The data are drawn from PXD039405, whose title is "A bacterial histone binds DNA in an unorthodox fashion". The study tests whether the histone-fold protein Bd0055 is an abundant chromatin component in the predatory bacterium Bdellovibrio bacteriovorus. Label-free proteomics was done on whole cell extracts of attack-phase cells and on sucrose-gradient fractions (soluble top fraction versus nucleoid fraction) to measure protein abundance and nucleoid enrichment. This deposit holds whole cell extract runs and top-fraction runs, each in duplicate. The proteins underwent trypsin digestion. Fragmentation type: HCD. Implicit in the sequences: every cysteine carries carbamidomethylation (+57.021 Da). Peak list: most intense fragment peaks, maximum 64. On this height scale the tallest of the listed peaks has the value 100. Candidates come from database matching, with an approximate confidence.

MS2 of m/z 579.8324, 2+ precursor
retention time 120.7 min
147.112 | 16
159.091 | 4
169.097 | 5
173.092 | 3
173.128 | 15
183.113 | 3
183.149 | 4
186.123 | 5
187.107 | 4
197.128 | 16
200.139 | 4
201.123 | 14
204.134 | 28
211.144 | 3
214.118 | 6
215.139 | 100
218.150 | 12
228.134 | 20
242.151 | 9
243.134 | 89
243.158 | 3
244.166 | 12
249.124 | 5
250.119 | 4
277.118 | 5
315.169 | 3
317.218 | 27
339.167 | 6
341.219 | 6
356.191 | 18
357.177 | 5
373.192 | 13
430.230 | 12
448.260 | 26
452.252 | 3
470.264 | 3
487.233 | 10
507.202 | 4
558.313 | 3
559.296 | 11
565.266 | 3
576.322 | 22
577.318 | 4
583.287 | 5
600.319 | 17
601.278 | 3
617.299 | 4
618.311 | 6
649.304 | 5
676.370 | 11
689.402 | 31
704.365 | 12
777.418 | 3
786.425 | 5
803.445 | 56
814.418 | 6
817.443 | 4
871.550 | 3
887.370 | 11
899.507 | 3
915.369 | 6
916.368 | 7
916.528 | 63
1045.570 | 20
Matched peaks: 147.112 = y1, 204.134 = y2, 317.218 = y3, 448.260 = y4, 576.322 = y5, 689.402 = y6, 803.445 = y7, 916.528 = y8, 1045.570 = y9, 243.134 = b2, 470.264 = b4, 186.123 = y2-H2O, 187.107 = y2-NH3, 559.296 = y5-NH3, 899.507 = y8-NH3, 452.252 = b4-H2O, 215.139 = a2, 200.139 = internal IN-CO, 228.134 = internal IN, 242.151 = internal LQ, 339.167 = internal EIN-H2O, 341.219 = internal INL, 356.191 = internal NLQ, 357.177 = internal EIN, 373.192 = internal LQM, 487.233 = internal NLQM
Candidates, best first:
  LEINLQMLGK | very high, 99%
Modifications: none
Molecular formula: C51H91N13O15S
Organism: Bdellovibrio bacteriovorus
Stretches of unproven order: none